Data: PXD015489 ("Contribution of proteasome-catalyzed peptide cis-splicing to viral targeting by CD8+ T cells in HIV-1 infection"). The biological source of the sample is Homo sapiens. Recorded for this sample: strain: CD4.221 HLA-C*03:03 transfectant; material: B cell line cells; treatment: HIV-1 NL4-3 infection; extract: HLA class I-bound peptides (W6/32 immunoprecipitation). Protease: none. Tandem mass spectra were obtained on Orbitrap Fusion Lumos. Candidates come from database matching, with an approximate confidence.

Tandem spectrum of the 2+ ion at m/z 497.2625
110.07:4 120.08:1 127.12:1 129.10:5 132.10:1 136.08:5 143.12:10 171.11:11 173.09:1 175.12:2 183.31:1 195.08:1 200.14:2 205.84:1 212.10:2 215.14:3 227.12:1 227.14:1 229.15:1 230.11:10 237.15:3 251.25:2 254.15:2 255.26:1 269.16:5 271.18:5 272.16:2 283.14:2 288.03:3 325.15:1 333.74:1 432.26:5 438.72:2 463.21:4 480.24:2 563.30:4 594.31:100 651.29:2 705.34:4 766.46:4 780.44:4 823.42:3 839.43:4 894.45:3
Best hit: VATQPPMHL
Probability: 99%
PTMs: none; Elemental formula: C44H72N12O12S; Monoisotopic mass: 992.5113 Da; Organism: Homo sapiens; Observed mass: 992.510 Da
What each peak is:
m/z 132.10: y1
m/z 269.16: y2
m/z 594.31: y5
m/z 823.42: y7
m/z 894.45: y8
m/z 171.11: b2
m/z 272.16: b3
m/z 705.34: y6-NH3
m/z 438.72: y8-H2O 2+
m/z 254.15: b3-H2O
m/z 480.24: b5-NH3
m/z 143.12: a2
m/z 173.09: int AT
m/z 212.10: int TQ-H2O
m/z 230.11: int TQ
m/z 463.21: int PPMH
m/z 110.07: H immonium